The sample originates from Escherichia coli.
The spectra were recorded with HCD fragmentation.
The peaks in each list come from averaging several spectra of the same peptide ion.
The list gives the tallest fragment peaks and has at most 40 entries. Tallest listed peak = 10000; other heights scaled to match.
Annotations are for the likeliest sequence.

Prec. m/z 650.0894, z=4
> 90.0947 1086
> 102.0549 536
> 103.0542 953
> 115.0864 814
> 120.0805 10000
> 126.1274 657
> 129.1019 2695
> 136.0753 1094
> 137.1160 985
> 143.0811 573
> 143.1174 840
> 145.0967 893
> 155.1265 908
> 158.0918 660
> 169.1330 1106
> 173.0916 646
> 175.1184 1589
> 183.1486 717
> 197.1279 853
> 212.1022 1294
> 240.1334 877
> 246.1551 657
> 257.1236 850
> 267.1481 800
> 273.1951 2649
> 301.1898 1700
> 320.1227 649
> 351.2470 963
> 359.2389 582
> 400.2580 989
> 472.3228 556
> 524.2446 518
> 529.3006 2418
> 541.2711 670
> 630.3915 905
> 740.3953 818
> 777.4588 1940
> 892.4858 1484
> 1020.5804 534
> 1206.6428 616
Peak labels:
y(1) +R 175.1184
y(2) +A 246.1551
y(3) +I 359.2389
y(4) +L 472.3228
y(6) +SA 630.3915
y(7) +F 777.4588
y(8) +D 892.4858
y(9) +K 1020.5804
y(11) +GE 1206.6428
b(2) +AA 143.0811
b(3) +N 257.1236
b(6) +ANV 541.2711
y(1)-NH3 158.0918
b(6)-NH3 524.2446
a(2) 115.0864
int. TA-CO 145.0967
int. TA 173.0916
int. FDG 320.1227
Imm-E 102.0549
Imm-F 120.0805
Proposed sequence: AANANVVFFDGITAGEKDFSALIAR
Certainty: confident
Mods: none; Chemical formula: C117H181N31O36; Calculated monoisotopic mass: 2596.3286 Da; Matched intensity: 51%; Bonds covered: 12 of 24; Taxon: Escherichia coli; Order not shown by the fragments: A4-V6, V7-A14, G15-E16, S20-A21